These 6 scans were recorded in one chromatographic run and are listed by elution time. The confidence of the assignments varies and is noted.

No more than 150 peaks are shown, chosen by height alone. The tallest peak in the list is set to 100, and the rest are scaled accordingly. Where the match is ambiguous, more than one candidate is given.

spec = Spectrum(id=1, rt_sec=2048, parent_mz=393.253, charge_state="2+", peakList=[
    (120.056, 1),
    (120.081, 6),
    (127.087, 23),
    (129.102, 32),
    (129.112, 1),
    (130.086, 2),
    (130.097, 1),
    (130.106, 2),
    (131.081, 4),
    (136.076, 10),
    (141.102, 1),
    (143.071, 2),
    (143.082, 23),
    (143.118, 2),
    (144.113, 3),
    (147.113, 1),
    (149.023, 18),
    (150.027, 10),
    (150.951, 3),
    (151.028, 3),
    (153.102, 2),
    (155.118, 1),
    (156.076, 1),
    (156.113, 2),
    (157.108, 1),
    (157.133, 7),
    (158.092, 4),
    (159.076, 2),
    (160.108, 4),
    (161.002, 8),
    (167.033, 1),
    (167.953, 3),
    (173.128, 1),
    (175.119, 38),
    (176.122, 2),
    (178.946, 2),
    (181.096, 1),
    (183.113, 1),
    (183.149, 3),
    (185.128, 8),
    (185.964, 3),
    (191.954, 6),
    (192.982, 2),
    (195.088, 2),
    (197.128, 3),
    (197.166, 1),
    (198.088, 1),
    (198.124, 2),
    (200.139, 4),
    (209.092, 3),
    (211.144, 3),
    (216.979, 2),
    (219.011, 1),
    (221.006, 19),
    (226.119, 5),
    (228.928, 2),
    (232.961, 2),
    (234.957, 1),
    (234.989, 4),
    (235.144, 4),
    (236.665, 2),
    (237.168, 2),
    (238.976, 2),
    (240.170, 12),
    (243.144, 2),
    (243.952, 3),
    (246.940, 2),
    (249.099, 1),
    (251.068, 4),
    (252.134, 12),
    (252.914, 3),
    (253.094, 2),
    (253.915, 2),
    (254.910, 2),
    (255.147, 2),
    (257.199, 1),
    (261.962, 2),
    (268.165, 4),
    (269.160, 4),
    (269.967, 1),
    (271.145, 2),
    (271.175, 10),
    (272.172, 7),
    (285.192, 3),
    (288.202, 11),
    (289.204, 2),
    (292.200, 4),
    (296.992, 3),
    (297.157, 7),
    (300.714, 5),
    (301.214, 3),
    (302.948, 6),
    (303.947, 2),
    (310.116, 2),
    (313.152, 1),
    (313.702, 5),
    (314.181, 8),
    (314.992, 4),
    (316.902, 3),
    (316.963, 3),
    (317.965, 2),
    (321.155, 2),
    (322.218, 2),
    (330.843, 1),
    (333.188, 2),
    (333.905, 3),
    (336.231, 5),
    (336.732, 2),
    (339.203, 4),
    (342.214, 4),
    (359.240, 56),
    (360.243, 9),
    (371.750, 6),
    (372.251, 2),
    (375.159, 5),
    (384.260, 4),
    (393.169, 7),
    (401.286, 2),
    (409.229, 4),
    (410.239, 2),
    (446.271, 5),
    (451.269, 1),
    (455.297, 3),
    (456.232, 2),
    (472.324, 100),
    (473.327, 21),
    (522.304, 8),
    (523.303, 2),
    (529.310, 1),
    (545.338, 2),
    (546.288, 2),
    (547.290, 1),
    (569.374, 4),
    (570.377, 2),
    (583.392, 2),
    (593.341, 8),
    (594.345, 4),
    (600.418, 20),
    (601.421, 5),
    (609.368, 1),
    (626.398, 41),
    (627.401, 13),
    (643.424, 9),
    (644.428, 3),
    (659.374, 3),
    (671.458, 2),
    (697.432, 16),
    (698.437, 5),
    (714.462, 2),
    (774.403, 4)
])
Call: [Carbamyl]-AAKLAIR, 0.30; or AAK[Carbamyl]LAIR, 0.30; or AAK[Carbamyl]LALR, 0.30
Precursor neutral mass: 784.491 Da
Interpreted peaks under the best match:
* 472.324 = y4
* 359.240 = y3
* 175.119 = y1
* 473.327 = y4 isotope
* 600.418 = y5
* 288.202 = y2
* 271.175 = y2-NH3
* 360.243 = y3 isotope
* 314.181 = b3
* 297.157 = b3-NH3
* 601.421 = y5 isotope
* 336.231 = y6^2+
* 300.714 = y5^2+
* 292.200 = y5-NH3^2+
* 158.092 = a2
* 342.214 = y3-NH3
* 384.260 = AKLA internal
* 455.297 = y4-NH3
* 301.214 = y5^2+ isotope
* 410.239 = b4-NH3
* 176.122 = y1 isotope
* 236.665 = y4^2+
* 336.732 = y6^2+ isotope
* 671.458 = y6
* 583.392 = y5-NH3
* 289.204 = y2 isotope
* 129.112 = R immonium
* 157.108 = y1-H2O

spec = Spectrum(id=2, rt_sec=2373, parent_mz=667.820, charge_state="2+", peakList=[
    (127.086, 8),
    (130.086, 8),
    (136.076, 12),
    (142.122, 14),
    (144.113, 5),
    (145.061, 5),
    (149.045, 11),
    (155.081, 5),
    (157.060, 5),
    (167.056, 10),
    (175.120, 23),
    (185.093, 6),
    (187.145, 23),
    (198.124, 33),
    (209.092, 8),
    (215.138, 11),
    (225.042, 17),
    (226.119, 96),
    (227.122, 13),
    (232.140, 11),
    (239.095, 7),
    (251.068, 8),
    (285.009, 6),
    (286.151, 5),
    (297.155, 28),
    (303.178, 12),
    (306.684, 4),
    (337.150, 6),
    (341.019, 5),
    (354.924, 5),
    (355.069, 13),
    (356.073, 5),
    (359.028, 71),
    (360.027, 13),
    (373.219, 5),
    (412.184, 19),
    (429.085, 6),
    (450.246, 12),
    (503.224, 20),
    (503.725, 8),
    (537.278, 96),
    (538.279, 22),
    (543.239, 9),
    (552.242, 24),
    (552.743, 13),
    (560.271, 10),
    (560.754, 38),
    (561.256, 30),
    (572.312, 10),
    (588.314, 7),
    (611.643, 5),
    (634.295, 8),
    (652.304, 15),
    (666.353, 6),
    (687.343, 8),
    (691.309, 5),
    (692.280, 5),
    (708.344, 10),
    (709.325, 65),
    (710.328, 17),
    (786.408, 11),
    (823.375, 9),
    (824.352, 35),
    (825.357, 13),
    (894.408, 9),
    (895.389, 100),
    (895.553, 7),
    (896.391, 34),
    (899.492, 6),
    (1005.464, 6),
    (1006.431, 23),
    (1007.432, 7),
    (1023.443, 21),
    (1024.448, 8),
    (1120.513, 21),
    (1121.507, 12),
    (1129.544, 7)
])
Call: LTPQADGN[Deamidated]SFAGR, 0.99
PTMs: deamidation on N8; Calculated monoisotopic mass: 1333.6262 Da; Backbone bonds with an ion: 11 of 12; Protein: Cell envelope biogenesis protein OmpA (GCM10007049_12110, A0A918UMP6); Organism: Echinicola pacifica; Precursor neutral mass: 1333.625 Da
Interpreted peaks:
* 895.389 = y9
* 537.278 = y5
* 226.119 = PQ internal
* 709.325 = y7
* 560.754 = y11^2+
* 824.352 = y8
* 896.391 = y9 isotope
* 198.124 = PQ-CO internal
* 561.256 = y11^2+ isotope
* 297.155 = PQA internal
* 552.242 = y11-NH3^2+
* 175.120 = y1
* 187.145 = a2
* 1006.431 = y10-NH3
* 538.279 = y5 isotope
* 1023.443 = y10
* 503.224 = y10-H2O^2+
* 412.184 = PQAD internal
* 710.328 = y7 isotope
* 652.304 = y6
* 227.122 = PQ internal isotope
* 552.743 = y11-NH3^2+ isotope
* 825.357 = y8 isotope
* 450.246 = y4
* 303.178 = y3
* 215.138 = b2
* 232.140 = y2
* 634.295 = y6-H2O
* 503.725 = y10-H2O^2+ isotope
* 1024.448 = y10 isotope
* 1007.432 = y10-NH3 isotope
* 286.151 = y3-NH3
* 691.309 = y7-H2O

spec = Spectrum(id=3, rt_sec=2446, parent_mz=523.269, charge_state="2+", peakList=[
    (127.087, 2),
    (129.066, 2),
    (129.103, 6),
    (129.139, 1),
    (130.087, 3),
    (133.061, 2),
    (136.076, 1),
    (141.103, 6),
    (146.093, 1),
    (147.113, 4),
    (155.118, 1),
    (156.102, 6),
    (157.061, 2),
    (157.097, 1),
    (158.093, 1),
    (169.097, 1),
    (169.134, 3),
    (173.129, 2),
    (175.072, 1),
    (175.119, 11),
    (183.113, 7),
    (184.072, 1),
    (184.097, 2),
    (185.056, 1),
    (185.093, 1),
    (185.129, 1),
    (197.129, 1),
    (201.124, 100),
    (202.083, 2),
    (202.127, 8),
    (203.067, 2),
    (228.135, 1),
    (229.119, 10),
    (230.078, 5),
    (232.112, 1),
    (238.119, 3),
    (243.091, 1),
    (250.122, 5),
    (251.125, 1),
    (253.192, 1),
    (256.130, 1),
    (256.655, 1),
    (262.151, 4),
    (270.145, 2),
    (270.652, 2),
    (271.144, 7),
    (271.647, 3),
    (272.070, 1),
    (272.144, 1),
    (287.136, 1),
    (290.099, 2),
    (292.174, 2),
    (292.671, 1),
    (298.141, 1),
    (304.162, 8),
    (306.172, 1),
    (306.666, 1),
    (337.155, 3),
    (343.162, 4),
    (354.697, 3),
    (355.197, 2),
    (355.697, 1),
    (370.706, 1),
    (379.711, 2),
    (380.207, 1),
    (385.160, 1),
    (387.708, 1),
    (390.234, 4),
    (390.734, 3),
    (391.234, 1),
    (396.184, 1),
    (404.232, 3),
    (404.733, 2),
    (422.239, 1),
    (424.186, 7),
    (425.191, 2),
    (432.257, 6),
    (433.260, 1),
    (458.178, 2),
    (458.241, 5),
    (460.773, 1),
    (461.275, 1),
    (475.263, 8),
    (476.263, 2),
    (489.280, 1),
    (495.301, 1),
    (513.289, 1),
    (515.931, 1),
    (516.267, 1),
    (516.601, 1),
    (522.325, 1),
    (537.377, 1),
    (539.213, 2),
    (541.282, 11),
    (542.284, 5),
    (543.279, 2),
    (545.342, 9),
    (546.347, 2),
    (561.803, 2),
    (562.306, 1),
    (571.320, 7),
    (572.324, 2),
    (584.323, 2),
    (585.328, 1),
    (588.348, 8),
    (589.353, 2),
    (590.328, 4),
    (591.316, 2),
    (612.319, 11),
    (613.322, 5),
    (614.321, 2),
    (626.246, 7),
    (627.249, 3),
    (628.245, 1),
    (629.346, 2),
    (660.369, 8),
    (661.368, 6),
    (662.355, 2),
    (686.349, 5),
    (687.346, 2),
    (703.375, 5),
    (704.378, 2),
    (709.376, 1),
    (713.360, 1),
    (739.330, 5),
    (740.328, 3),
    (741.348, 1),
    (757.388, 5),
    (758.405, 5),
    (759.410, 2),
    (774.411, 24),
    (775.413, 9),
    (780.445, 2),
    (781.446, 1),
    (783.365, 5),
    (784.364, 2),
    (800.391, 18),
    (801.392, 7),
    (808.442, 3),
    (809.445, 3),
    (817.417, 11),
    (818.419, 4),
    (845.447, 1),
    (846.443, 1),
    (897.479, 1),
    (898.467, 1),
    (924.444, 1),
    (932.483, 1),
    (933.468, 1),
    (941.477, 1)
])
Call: DINDLK[Carbamyl]ER, 0.90
PTMs: carbamylation on K6; Calculated monoisotopic mass: 1044.5200 Da; Backbone bonds with an ion: 6 of 7; Protein: 3-hydroxyacyl-CoA dehydrogenase (GCM10007049_11080, A0A918PRJ7); Organism: Echinicola pacifica; Precursor neutral mass: 1044.523 Da
Interpreted peaks:
* 201.124 = a2
* 800.391 = y6-NH3
* 817.417 = y6
* 175.119 = y1
* 229.119 = b2
* 588.348 = y4
* 202.127 = a2 isotope
* 304.162 = y2
* 475.263 = y3
* 801.392 = y6-NH3 isotope
* 571.320 = y4-NH3
* 686.349 = y5-NH3
* 458.241 = y3-NH3
* 230.078 = ND internal
* 703.375 = y5
* 818.419 = y6 isotope
* 343.162 = b3
* 589.353 = y4 isotope
* 572.324 = y4-NH3 isotope
* 476.263 = y3 isotope
* 704.378 = y5 isotope
* 202.083 = ND-CO internal
* 687.346 = y5-NH3 isotope
* 228.135 = IN internal
* 287.136 = y2-NH3
* 158.093 = y1-NH3

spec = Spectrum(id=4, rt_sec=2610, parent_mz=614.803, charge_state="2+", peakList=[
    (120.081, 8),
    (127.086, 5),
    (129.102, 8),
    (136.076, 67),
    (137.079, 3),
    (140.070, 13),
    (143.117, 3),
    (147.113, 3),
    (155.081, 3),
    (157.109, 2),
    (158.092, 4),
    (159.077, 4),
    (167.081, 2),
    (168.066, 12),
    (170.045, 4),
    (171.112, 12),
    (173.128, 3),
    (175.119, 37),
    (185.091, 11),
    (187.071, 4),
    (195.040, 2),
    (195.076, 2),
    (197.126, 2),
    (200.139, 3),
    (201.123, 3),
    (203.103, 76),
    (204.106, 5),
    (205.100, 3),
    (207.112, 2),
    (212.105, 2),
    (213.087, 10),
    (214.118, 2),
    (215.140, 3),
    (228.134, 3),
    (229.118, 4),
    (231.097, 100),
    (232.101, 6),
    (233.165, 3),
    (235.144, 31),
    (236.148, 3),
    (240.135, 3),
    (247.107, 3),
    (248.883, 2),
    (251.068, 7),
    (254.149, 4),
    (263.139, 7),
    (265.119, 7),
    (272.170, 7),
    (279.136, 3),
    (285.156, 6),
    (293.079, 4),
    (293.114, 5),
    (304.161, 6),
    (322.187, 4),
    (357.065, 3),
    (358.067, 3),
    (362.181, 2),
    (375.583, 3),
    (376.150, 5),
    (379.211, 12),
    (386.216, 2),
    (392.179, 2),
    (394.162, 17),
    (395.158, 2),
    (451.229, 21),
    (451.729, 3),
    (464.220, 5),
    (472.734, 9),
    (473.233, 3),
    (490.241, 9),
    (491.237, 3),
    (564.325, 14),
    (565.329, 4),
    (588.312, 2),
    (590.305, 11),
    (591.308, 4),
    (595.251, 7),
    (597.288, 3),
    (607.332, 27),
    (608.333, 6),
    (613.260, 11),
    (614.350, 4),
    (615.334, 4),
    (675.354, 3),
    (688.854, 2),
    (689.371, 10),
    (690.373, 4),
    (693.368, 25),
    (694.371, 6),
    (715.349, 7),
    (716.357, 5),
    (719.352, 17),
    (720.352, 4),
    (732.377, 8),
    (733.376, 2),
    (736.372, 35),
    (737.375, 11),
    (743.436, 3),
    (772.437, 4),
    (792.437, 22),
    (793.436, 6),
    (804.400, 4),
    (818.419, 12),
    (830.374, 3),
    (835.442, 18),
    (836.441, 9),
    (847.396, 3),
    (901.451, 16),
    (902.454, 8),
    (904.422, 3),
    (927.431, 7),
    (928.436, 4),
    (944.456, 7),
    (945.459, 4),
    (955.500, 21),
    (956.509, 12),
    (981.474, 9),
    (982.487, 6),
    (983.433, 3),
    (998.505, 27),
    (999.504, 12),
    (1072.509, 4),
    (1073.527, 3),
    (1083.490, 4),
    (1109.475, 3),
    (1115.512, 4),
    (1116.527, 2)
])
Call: TEYVEGK[Carbamyl]GFR, 0.90
PTMs: carbamylation on K7; Calculated monoisotopic mass: 1227.5884 Da; Backbone bonds with an ion: 7 of 9; Protein: 6-phosphogluconate dehydrogenase, decarboxylating (gnd, A0A918PX60); Organism: Echinicola pacifica; Precursor neutral mass: 1227.591 Da
Interpreted peaks:
* 231.097 = b2
* 203.103 = a2
* 136.076 = Y immonium
* 175.119 = y1
* 736.372 = y6
* 235.144 = YV-CO internal
* 998.505 = y8
* 607.332 = y5
* 835.442 = y7
* 394.162 = b3
* 719.352 = y6-NH3
* 999.504 = y8 isotope
* 379.211 = y3
* 818.419 = y7-NH3
* 737.375 = y6 isotope
* 590.305 = y5-NH3
* 213.087 = b2-H2O
* 836.441 = y7 isotope
* 981.474 = y8-NH3
* 120.081 = F immonium
* 263.139 = YV internal
* 265.119 = EY-CO internal
* 232.101 = b2 isotope
* 608.333 = y5 isotope
* 293.114 = EY internal
* 204.106 = a2 isotope
* 376.150 = b3-H2O
* 720.352 = y6-NH3 isotope
* 158.092 = y1-NH3
* 322.187 = y2
* 229.118 = VE internal
* 187.071 = EG internal
* 159.077 = EG-CO internal
* 591.308 = y5-NH3 isotope
* 236.148 = YV-CO internal isotope
* 137.079 = Y immonium isotope
* 201.123 = VE-CO internal
* 157.109 = y1-H2O
* 392.179 = EYV internal
* 362.181 = y3-NH3

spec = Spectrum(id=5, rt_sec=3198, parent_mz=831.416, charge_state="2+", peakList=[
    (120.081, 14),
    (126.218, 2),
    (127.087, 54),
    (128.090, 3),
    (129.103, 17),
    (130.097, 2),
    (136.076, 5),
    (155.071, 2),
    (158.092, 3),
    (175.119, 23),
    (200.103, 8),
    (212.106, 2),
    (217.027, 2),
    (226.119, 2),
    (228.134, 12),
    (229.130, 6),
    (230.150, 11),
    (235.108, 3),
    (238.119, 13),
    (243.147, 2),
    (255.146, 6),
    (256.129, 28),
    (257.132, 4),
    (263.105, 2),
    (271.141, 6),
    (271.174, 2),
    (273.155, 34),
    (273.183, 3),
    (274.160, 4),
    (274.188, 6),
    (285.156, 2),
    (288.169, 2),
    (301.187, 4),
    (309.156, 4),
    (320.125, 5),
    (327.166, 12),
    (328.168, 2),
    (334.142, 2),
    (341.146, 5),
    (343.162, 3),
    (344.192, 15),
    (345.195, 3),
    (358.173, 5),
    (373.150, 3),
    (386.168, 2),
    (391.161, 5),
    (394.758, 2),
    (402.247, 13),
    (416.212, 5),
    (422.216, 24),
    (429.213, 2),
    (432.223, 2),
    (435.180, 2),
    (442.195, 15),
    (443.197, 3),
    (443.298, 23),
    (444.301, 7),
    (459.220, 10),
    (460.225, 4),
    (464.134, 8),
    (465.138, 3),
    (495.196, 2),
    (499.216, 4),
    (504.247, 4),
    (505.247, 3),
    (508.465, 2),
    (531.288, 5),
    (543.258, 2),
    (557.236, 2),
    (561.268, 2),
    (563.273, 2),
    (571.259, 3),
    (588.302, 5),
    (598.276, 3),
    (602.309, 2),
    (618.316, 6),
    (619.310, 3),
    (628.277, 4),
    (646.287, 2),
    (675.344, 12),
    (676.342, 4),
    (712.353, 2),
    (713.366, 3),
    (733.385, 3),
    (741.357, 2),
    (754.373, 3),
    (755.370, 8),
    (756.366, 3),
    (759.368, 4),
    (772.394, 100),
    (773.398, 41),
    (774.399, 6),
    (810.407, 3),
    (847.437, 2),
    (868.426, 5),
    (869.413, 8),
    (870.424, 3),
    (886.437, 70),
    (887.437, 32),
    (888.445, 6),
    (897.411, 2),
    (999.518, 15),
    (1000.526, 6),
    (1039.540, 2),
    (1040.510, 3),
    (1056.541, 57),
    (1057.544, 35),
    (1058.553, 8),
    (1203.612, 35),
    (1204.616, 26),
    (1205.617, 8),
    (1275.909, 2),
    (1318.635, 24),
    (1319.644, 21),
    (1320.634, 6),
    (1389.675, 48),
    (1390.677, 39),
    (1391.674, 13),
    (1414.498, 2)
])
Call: TK[Carbamyl]ADFGINPGSEQVR, 0.90
PTMs: carbamylation on K2; Calculated monoisotopic mass: 1660.8169 Da; Backbone bonds with an ion: 13 of 14; Protein: Aconitate hydratase A (acnA, A0A918UQ99); Organism: Echinicola pacifica; Precursor neutral mass: 1660.817 Da
Interpreted peaks:
* 772.394 = y7
* 886.437 = y8
* 1056.541 = y10
* 1389.675 = y13
* 773.398 = y7 isotope
* 1390.677 = y13 isotope
* 1203.612 = y11
* 1057.544 = y10 isotope
* 273.155 = b2
* 887.437 = y8 isotope
* 256.129 = b2-NH3
* 1204.616 = y11 isotope
* 1318.635 = y12
* 175.119 = y1
* 1319.644 = y12 isotope
* 344.192 = b3
* 999.518 = y9
* 442.195 = b4-NH3
* 120.081 = F immonium
* 1391.674 = y13 2nd isotope
* 402.247 = y3
* 327.166 = b3-NH3
* 675.344 = y6
* 228.134 = IN internal
* 459.220 = b4
* 1058.553 = y10 2nd isotope
* 1205.617 = y11 2nd isotope
* 869.413 = y8-NH3
* 755.370 = y7-NH3
* 1000.526 = y9 isotope
* 888.445 = y8 2nd isotope
* 255.146 = b2-H2O
* 774.399 = y7 2nd isotope
* 618.316 = y5
* 274.188 = y2
* 320.125 = DFG internal
* 531.288 = y4
* 868.426 = y8-H2O
* 391.161 = ADFG internal
* 358.173 = K[Carbamyl]AD internal
* 257.132 = b2-NH3 isotope
* 676.342 = y6 isotope
* 499.216 = PGSEQ internal
* 759.368 = b7-NH3
* 460.225 = b4 isotope
* 274.160 = b2 isotope
* 870.424 = y8-NH3 isotope
* 756.366 = y7-NH3 isotope
* 158.092 = y1-NH3
* 345.195 = b3 isotope
* 443.197 = b4-NH3 isotope
* 646.287 = b6-NH3
* 432.223 = FGIN internal
* 602.309 = y11^2+
* 285.156 = GIN internal
* 328.168 = b3-NH3 isotope
* 334.142 = ADF internal
* 243.147 = K[Carbamyl]A internal

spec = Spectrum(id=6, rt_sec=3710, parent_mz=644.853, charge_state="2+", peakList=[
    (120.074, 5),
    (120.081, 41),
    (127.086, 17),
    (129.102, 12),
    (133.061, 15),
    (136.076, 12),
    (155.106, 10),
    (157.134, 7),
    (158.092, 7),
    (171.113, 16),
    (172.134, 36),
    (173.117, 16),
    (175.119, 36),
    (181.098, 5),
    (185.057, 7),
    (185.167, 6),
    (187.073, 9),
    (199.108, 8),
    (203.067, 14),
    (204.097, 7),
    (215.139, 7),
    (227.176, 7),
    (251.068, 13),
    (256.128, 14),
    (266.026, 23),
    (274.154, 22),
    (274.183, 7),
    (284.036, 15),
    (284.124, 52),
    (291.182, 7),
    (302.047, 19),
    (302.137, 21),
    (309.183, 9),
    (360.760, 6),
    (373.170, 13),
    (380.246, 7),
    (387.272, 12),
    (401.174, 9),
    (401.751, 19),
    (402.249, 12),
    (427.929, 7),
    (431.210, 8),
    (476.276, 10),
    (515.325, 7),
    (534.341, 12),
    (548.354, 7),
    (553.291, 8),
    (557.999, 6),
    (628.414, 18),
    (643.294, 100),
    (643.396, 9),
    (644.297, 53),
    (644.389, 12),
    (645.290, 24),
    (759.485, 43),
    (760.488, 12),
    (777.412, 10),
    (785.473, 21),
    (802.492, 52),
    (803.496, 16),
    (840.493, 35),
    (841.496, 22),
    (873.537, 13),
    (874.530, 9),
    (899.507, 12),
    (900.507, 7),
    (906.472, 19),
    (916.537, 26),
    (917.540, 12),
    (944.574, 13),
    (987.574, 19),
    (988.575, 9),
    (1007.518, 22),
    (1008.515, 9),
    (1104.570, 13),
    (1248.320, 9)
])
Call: DSVANPK[Carbamyl]FLVR, 0.90
PTMs: carbamylation on K7; Calculated monoisotopic mass: 1287.6935 Da; Backbone bonds with an ion: 7 of 10; Protein: Kynurenine 3-monooxygenase (kmo, A0A918UL50); Organism: Echinicola pacifica; Precursor neutral mass: 1287.691 Da
Interpreted peaks:
* 802.492 = y6
* 284.124 = b3-H2O
* 120.081 = F immonium
* 175.119 = y1
* 916.537 = y7
* 302.137 = b3
* 785.473 = y6-NH3
* 987.574 = y8
* 401.751 = y6^2+
* 803.496 = y6 isotope
* 203.067 = b2
* 373.170 = b4
* 899.507 = y7-NH3
* 402.249 = y6^2+ isotope
* 534.341 = y4
* 917.540 = y7 isotope
* 387.272 = y3
* 988.575 = y8 isotope
* 185.057 = b2-H2O
* 900.507 = y7-NH3 isotope
* 158.092 = y1-NH3

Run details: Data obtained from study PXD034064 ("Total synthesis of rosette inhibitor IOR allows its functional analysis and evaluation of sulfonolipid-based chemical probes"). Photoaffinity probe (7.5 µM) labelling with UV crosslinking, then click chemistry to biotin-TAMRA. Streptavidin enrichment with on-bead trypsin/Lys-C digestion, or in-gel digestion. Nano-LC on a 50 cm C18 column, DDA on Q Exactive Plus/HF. Proteolysis: trypsin.